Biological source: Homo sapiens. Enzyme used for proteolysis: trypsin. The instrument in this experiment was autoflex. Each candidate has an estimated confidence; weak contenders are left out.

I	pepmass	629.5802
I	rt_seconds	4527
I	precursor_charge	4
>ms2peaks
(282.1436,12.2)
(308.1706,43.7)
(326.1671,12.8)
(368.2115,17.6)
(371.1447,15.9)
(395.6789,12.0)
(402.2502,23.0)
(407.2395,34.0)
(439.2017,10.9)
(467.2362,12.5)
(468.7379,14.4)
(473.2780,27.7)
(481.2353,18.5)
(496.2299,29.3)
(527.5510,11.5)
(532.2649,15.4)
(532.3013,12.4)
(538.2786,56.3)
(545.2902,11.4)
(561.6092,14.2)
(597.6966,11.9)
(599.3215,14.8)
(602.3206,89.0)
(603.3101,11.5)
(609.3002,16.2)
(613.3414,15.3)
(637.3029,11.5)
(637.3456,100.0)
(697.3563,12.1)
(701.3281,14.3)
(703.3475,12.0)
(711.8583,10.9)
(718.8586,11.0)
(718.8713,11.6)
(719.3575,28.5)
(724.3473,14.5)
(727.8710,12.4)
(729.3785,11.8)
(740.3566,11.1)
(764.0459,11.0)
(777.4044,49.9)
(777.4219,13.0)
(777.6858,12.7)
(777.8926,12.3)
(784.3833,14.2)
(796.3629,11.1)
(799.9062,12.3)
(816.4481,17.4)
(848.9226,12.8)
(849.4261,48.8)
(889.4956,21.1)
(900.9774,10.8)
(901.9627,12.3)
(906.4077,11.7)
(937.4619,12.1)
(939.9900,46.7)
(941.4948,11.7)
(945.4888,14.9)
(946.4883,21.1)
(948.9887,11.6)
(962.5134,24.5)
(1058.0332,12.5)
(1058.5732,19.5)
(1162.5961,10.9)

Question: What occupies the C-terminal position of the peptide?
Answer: Arginine, R.

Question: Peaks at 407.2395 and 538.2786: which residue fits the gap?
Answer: Subtraction gives 131.0391, which matches the residue mass of methionine (M) (131.0405).

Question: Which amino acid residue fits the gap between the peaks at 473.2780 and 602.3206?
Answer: The two peaks differ by 129.0426; this matches glutamate (E), residue mass 129.0426.

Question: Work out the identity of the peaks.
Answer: b3 at 308.1706, internal PDI at 326.1671, y3 at 402.2502, b4 at 407.2395, y4 at 473.2780, internal HIET at 481.2353, internal VQMH at 496.2299, b5 at 538.2786, y5 at 602.3206, b6 at 637.3456, y12-H2O²⁺ at 718.8713, y12-NH3²⁺ at 719.3575, y12²⁺ at 727.8710, b13²⁺ at 729.3785, y13²⁺ at 777.4044, y7 at 816.4481, b8 at 849.4261, b16²⁺ at 900.9774, y16²⁺ at 939.9900, y8 at 945.4888, b17-NH3²⁺ at 948.9887, b9 at 962.5134, y9 at 1058.5732, b21-NH3²⁺ at 1162.5961

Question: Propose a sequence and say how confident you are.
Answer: GLHVMVPDIVQMHIETLEAVQR (0.99)

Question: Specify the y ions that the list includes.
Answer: y3, y4, y5, y7, y8, y9, y12, y13 and y16.

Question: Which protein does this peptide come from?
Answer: Myotubularin-related protein 5 (SBF1, O95248), residues 851 to 872.

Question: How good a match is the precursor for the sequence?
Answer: Against the calculated m/z of 629.5844, the error is -6.7 ppm.